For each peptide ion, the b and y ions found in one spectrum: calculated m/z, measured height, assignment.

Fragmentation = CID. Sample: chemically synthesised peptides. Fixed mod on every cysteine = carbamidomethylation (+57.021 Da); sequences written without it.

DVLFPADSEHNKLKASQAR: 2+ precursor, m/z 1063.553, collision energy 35
328.187[4] [b3]
374.215[1] [y3]
461.247[7] [y4]
475.255[3] [b4]
508.304[1] [y9(2+)]
532.284[13] [y5]
556.256[1] [b10(2+)]
572.308[1] [b5]
576.833[3] [y10(2+)]
613.278[1] [b11(2+)]
641.355[1] [y11(2+)]
643.345[2] [b6]
660.379[16] [y6]
677.325[1] [b12(2+)]
684.871[25] [y12(2+)]
733.867[3] [b13(2+)]
742.384[6] [y13(2+)]
758.372[2] [b7]
773.463[16] [y7]
777.903[2] [y14(2+)]
826.429[100] [y15(2+)]
833.433[1] [b15(2+)]
845.404[1] [b8]
876.949[1] [b16(2+)]
899.963[43] [y16(2+)]
901.558[14] [y8]
940.979[1] [b17(2+)]
956.505[22] [y17(2+)]
974.447[3] [b9]
976.497[2] [b18(2+)]
1006.040[63] [y18(2+)]
1015.601[16] [y9]
1111.505[4] [b10]
1152.660[24] [y10]
1225.548[4] [b11]
1281.702[5] [y11]
1353.643[5] [b12]
1368.734[40] [y12]
1466.727[4] [b13]
1483.761[6] [y13]
1554.798[5] [y14]
1594.822[5] [b14]
1651.851[44] [y15]
1665.859[1] [b15]
1752.891[1] [b16]
1798.919[2] [y16]
1880.950[1] [b17]
1912.004[1] [y17]
1951.987[2] [b18]

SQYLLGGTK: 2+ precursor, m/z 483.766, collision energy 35
147.113[1] [y1]
216.098[36] [b2]
248.160[1] [y2]
294.689[1] [y6(2+)]
305.182[2] [y3]
362.203[13] [y4]
376.221[1] [y7(2+)]
379.161[12] [b3]
440.250[2] [y8(2+)]
475.287[40] [y5]
492.245[2] [b4]
588.372[21] [y6]
605.329[6] [b5]
662.351[1] [b6]
719.372[1] [b7]
751.435[100] [y7]
820.420[1] [b8]
879.493[1] [y8]

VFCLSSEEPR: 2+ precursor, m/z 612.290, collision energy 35
175.119[1] [y1]
247.144[17] [b2]
272.172[46] [y2]
309.148[1] [y5(2+)]
401.214[30] [y3]
407.175[54] [b3]
409.206[11] [y7(2+)]
489.221[83] [y8(2+)]
520.259[27] [b4]
530.257[20] [y4]
562.756[22] [y9(2+)]
607.291[1] [b5]
617.289[6] [y5]
694.323[5] [b6]
704.321[100] [y6]
817.405[66] [y7]
823.365[14] [b7]
952.408[32] [b8]
977.436[75] [y8]
1049.461[1] [b9]
1124.504[1] [y9]

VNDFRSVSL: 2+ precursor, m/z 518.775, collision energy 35
214.119[17] [b2]
219.134[54] [y2]
281.171[1] [y5(2+)]
318.202[1] [y3]
329.146[15] [b3]
360.177[2] [b6(2+)]
405.234[5] [y4]
409.711[5] [b7(2+)]
412.219[2] [y7(2+)]
453.227[40] [b8(2+)]
469.241[8] [y8(2+)]
476.214[4] [b4]
561.336[15] [y5]
632.315[10] [b5]
708.404[23] [y6]
719.347[6] [b6]
818.416[100] [b7]
823.431[63] [y7]
905.448[15] [b8]
937.474[13] [y8]

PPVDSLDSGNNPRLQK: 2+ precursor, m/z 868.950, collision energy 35
275.171[1] [y2]
294.181[3] [b3]
388.255[3] [y3]
409.208[35] [b4]
496.240[5] [b5]
507.278[1] [y9(2+)]
544.357[3] [y4]
609.324[8] [b6]
621.333[1] [y11(2+)]
641.409[28] [y5]
664.849[8] [y12(2+)]
675.326[7] [b13(2+)]
722.363[9] [y13(2+)]
724.351[72] [b7]
731.868[6] [b14(2+)]
755.452[13] [y6]
771.897[8] [y14(2+)]
795.897[37] [b15(2+)]
811.383[17] [b8]
820.424[41] [y15(2+)]
869.495[1] [y7]
926.517[16] [y8]
982.448[6] [b10]
1013.549[100] [y9]
1096.491[11] [b11]
1128.576[29] [y10]
1241.660[10] [y11]
1328.692[44] [y12]
1349.644[4] [b13]
1443.719[14] [y13]
1462.729[4] [b14]
1542.787[7] [y14]
1590.787[1] [b15]
1639.840[3] [y15]

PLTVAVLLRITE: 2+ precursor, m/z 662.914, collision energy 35
211.144[5] [b2]
249.108[26] [y2]
312.192[11] [b3]
362.192[11] [y3]
411.260[9] [b4]
422.269[1] [y7(2+)]
482.297[80] [b5]
482.321[80] [b9(2+)]
507.321[1] [y9(2+)]
518.293[62] [y4]
538.863[30] [b10(2+)]
581.366[34] [b6]
589.387[100] [b11(2+)]
614.387[6] [y11(2+)]
631.377[66] [y5]
694.450[24] [b7]
744.461[50] [y6]
807.534[26] [b8]
843.530[45] [y7]
914.567[43] [y8]
963.635[50] [b9]
1013.635[15] [y9]
1076.719[85] [b10]
1114.683[23] [y10]
1177.767[13] [b11]
1227.767[1] [y11]

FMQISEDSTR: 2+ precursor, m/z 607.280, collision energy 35
175.119[3] [y1]
276.167[4] [y2]
279.116[14] [b2]
304.138[1] [y5(2+)]
347.654[9] [y6(2+)]
363.199[16] [y3]
404.196[1] [y7(2+)]
407.175[42] [b3]
468.225[33] [y8(2+)]
478.226[22] [y4]
520.259[28] [b4]
533.745[9] [y9(2+)]
694.300[100] [y6]
736.333[5] [b6]
807.384[59] [y7]
851.360[6] [b7]
935.443[67] [y8]
938.392[4] [b8]
1039.440[1] [b9]
1066.483[5] [y9]

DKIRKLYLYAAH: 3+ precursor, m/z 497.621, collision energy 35
156.077[13] [y1]
227.114[4] [y2]
231.111[1] [y4(2+)]
244.129[1] [b2]
257.161[1] [b4(2+)]
287.653[1] [y5(2+)]
298.151[2] [y3]
321.208[5] [b5(2+)]
357.213[1] [b3]
369.184[10] [y6(2+)]
377.750[10] [b6(2+)]
425.727[2] [y7(2+)]
459.282[100] [b7(2+)]
461.214[21] [y4]
489.774[2] [y8(2+)]
513.314[1] [b4]
515.824[19] [b8(2+)]
567.825[3] [y9(2+)]
574.298[13] [y5]
597.356[6] [b9(2+)]
624.367[29] [y10(2+)]
632.874[7] [b10(2+)]
641.409[4] [b5]
668.393[55] [b11(2+)]
688.414[1] [y11(2+)]
737.362[11] [y6]
754.493[3] [b6]
850.446[2] [y7]
917.557[1] [b7]
978.541[1] [y8]
1030.641[1] [b8]
1193.704[1] [b9]

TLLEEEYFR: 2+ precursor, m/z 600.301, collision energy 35
175.119[1] [y1]
215.139[27] [b2]
307.650[1] [y4(2+)]
322.187[10] [y2]
328.223[12] [b3]
372.172[2] [y5(2+)]
457.266[11] [b4]
485.251[16] [y3]
493.235[39] [y7(2+)]
586.308[5] [b5]
614.293[16] [y4]
715.351[6] [b6]
743.336[39] [y5]
872.378[55] [y6]
878.414[5] [b7]
985.463[100] [y7]
1025.483[4] [b8]
1098.547[1] [y8]

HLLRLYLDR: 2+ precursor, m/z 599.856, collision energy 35
175.119[14] [y1]
251.150[11] [b2]
290.146[2] [y2]
317.213[1] [b5(2+)]
340.192[1] [y5(2+)]
364.234[2] [b3]
398.745[1] [b6(2+)]
403.230[1] [y3]
418.243[1] [y6(2+)]
455.287[4] [b7(2+)]
474.785[5] [y7(2+)]
512.801[7] [b8(2+)]
520.335[6] [b4]
531.327[6] [y8(2+)]
566.293[6] [y4]
633.419[2] [b5]
679.377[11] [y5]
796.483[4] [b6]
835.478[2] [y6]
909.567[4] [b7]
948.562[1] [y7]
1024.594[100] [b8]
1061.647[1] [y8]

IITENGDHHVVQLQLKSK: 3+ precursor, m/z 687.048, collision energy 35
227.175[4] [b2]
234.145[1] [y2]
238.166[1] [y4(2+)]
302.195[1] [y5(2+)]
328.223[1] [b3]
362.240[1] [y3]
457.266[1] [b4]
472.300[1] [y8(2+)]
475.324[1] [y4]
509.241[2] [b9(2+)]
521.835[1] [y9(2+)]
571.309[2] [b5]
590.364[1] [y10(2+)]
603.382[2] [y5]
608.309[3] [b11(2+)]
628.330[1] [b6]
658.893[9] [y11(2+)]
672.339[3] [b12(2+)]
716.407[2] [y12(2+)]
716.466[2] [y6]
728.881[1] [b13(2+)]
743.357[2] [b7]
744.918[4] [y13(2+)]
792.910[2] [b14(2+)]
801.939[12] [y14(2+)]
844.525[3] [y7]
866.460[5] [y15(2+)]
880.416[1] [b8]
913.500[3] [b16(2+)]
916.984[100] [y16(2+)]
943.594[2] [y8]
957.016[2] [b17(2+)]
1017.475[1] [b9]
1042.662[1] [y9]
1116.543[1] [b10]
1179.721[1] [y10]
1215.612[1] [b11]
1316.780[1] [y11]
1343.670[1] [b12]

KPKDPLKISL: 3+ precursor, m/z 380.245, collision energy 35
113.581[1] [b2(2+)]
132.102[6] [y1]
177.629[1] [b3(2+)]
219.134[5] [y2]
226.155[9] [b2]
235.142[35] [b4(2+)]
283.668[2] [b5(2+)]
287.202[1] [y5(2+)]
335.729[100] [y6(2+)]
340.211[7] [b6(2+)]
354.250[3] [b3]
393.242[4] [y7(2+)]
404.258[1] [b7(2+)]
457.289[4] [y8(2+)]
460.313[25] [y4]
469.277[12] [b4]
504.316[29] [b9(2+)]
505.816[75] [y9(2+)]
566.330[1] [b5]
573.397[4] [y5]
670.450[42] [y6]
679.414[1] [b6]
785.477[2] [y7]
807.509[1] [b7]
913.572[1] [y8]

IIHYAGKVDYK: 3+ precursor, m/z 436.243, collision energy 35
147.113[1] [y1]
155.592[1] [y2(2+)]
213.105[1] [y3(2+)]
227.175[1] [b2]
262.639[1] [y4(2+)]
264.152[1] [b4(2+)]
310.176[11] [y2]
326.687[1] [y5(2+)]
328.182[1] [b6(2+)]
355.198[1] [y6(2+)]
364.234[1] [b3]
390.716[1] [y7(2+)]
392.229[1] [b7(2+)]
441.763[1] [b8(2+)]
472.248[1] [y8(2+)]
499.277[16] [b9(2+)]
524.271[1] [y4]
527.298[1] [b4]
540.777[24] [y9(2+)]
580.809[1] [b10(2+)]
597.319[3] [y10(2+)]
598.335[100] [b5]
655.356[1] [b6]
709.388[1] [y6]
780.425[1] [y7]
783.451[1] [b7]
943.488[1] [y8]

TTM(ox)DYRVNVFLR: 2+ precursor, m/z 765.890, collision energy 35
288.203[1] [y2]
350.138[1] [b3]
374.229[1] [y6(2+)]
435.271[3] [y3]
442.203[1] [b7(2+)]
452.280[1] [y7(2+)]
465.165[1] [b4]
499.224[1] [b8(2+)]
533.811[100] [y8(2+)]
534.340[100] [y4]
548.758[1] [b9(2+)]
591.325[3] [y9(2+)]
622.292[1] [b10(2+)]
628.228[1] [b5]
648.383[3] [y5]
664.843[1] [y10(2+)]
715.366[2] [y11(2+)]
747.451[18] [y6]
784.329[1] [b6]
883.398[1] [b7]
903.552[1] [y7]
997.441[1] [b8]
1066.616[1] [y8]
1096.509[3] [b9]
1181.643[1] [y9]
1243.578[2] [b10]
1328.678[1] [y10]
1356.662[5] [b11]